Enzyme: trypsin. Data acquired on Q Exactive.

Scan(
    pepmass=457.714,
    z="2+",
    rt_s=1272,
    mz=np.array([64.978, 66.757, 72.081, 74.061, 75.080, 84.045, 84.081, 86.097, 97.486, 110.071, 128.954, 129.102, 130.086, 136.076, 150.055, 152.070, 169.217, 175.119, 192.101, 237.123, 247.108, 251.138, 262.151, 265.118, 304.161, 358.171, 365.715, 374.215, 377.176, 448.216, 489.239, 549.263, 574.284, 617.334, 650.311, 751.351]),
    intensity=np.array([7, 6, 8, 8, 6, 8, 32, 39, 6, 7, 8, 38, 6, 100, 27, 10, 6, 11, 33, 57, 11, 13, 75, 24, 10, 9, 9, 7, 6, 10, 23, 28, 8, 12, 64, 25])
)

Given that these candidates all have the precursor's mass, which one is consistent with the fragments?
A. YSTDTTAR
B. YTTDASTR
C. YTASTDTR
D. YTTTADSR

Chosen: D (YTTTADSR).

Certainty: secure
Ion assignments:
74.061: imm T
136.076: imm Y
175.119: y1
237.123: a2
247.108: b2-H2O
262.151: y2
265.118: b2
377.176: y3
448.216: y4
549.263: y5
650.311: y6
751.351: y7